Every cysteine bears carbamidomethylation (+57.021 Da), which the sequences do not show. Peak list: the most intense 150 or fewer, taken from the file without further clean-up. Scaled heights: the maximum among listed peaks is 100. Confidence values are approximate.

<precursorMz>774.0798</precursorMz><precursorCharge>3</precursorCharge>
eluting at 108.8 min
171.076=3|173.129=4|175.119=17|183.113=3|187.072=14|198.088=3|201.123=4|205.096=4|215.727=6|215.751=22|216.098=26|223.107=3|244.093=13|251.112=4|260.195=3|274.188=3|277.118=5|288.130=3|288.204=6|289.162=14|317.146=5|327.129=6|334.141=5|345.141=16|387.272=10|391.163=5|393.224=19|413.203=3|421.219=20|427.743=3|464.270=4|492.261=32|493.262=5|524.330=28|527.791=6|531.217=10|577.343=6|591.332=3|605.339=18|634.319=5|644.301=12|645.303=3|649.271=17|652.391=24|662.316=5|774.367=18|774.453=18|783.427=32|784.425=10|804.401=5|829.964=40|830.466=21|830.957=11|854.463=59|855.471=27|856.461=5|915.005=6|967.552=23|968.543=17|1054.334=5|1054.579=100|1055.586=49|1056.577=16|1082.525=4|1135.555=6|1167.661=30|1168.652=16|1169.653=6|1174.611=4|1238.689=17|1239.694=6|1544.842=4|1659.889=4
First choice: TGGEFGLPH[Oxidation]GLAISIAMQHVIR
How sure: 0.75
Other possibilities: TGGEFGLP[Oxidation]HGLAISIAMQHVIR 0.25
Source protein: Aldehyde-alcohol dehydrogenase (adhE, A0AAX1K2M4)
Protein positions: 758-779
Protein's organism: Streptococcus mutans
Ion assignments, taking the likeliest candidate:
1054.579  y9
854.463  y7
1055.586  y9 isotope
829.964  y15²⁺
783.427  y6
1167.661  y10
524.330  y4
855.471  y7 isotope
216.098  b3
652.391  y5
967.552  y8
830.466  y15²⁺ isotope
421.219  int(GLPH[Oxidation])
605.339  int(PH[Oxidation]GLAI)
1238.689  y11
175.119  y1
345.141  b4
187.072  int(GE)
244.093  int(GGE)
644.301  b7-H2O
531.217  b6-H2O
784.425  y6 isotope
387.272  y3
1239.694  y11 isotope
327.129  b4-H2O
1135.555  b12-H2O
288.204  y2
915.005  y17²⁺
527.791  y9²⁺
662.316  b7
317.146  a4
277.118  int(EF)
391.163  int(GGEF)
634.319  a7
334.141  int(GEF)
1082.525  b11
201.123  int(IS)
251.112  int(PH[Oxidation])
1544.842  y14-NH3
173.129  int(IS-CO)
205.096  int(FG)
645.303  b7-H2O isotope
427.743  y7²⁺
183.113  int(IS-H2O)
198.088  b3-H2O

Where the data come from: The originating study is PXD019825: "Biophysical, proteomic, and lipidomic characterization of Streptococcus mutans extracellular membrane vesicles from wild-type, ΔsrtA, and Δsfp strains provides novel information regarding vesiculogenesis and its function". The origin of the sample is Streptococcus mutans serotype C. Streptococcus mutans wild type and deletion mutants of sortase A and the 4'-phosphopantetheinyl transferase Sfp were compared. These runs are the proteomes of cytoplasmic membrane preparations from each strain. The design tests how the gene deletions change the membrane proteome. Protease for the digest: trypsin. Source instrument: Q Exactive HF.